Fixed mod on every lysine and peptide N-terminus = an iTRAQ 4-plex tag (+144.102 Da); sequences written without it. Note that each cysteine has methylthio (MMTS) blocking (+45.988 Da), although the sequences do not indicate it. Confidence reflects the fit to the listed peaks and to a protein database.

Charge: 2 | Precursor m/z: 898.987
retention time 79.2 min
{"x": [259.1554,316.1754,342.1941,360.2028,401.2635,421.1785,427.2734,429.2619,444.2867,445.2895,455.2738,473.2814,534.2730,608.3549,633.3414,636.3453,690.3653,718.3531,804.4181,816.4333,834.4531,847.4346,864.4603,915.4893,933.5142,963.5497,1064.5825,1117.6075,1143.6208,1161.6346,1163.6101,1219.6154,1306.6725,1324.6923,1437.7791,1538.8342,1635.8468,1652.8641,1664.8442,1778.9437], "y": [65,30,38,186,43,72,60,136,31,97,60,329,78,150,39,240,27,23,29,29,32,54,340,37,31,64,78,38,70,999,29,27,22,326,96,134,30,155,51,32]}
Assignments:
1161.63 → y11
864.46 → y8
473.28 → b3
1324.69 → y12
636.35 → b4
360.20 → b2
608.35 → a4
1538.83 → y14
445.29 → a3
1437.78 → y13
1064.58 → y10
1143.62 → y11-H2O
259.16 → b1
963.55 → y9
427.27 → y4-NH3
455.27 → b3-H2O
847.43 → y8-NH3
342.19 → b2-H2O
915.49 → b7-H2O
834.45 → b6
444.29 → y4
933.51 → b7
816.43 → b6-H2O
1306.67 → y12-H2O
First choice: NTLYPTVPGHEIVGR 99%
Modifications: only the fixed ones
Calculated monoisotopic mass: 1795.9703 Da
Share of listed intensity explained: 81%
Source protein: NAD(P)-dependent alcohol dehydrogenase (DN052_02750, A0A2W1K7R5)
Location: 54-68
Organism: Acidithiobacillus ferrooxidans
Observed mass: 1795.959 Da

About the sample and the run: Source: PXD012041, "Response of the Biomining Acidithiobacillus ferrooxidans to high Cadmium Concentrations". The analysed material came from Acidithiobacillus ferrooxidans ATCC 53993. Sample conditions: strain: ATCC 53993; material: cells; itraq mix: control (114), adapted to 100 mM CdSO4 (115), 60 min shock in 75 mM CdSO4 (116). Proteolysis was carried out with trypsin. Measured on TripleTOF 5600.